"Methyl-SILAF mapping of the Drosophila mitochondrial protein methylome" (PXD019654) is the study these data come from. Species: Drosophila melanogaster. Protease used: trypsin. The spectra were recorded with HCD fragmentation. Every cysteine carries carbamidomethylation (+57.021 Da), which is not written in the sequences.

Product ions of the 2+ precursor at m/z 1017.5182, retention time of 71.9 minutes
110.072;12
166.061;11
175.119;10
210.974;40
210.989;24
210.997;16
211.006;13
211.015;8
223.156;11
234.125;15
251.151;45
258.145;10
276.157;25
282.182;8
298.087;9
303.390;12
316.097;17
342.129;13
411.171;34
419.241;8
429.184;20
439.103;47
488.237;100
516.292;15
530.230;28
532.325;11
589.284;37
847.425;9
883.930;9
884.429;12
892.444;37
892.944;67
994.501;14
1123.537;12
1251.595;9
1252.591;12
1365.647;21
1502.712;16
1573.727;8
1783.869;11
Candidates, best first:
- LHPLAHNQEFTTEGANVR: 0.99
Mods: none
Molecular formula: C88H136N28O28
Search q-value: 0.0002
Species: Drosophila melanogaster
Order taken from the database: L1-H2, P3-L4, T11-E13, G14-V17
Interpreted peaks: H immonium at 110.072, y1 at 175.119, a2 at 223.156, b2 at 251.151, int(PLA) at 282.182, int(HPLA) at 419.241, y5 at 516.292, b5 at 532.325, y8 at 847.425, y16-NH3++ at 883.930, y16-NH3++ isotope at 884.429, y16++ at 892.444, y16++ isotope at 892.944, y9 at 994.501, y10 at 1123.537, y11 at 1251.595, y11 isotope at 1252.591, y12 at 1365.647, y13 at 1502.712, y14 at 1573.727, y16 at 1783.869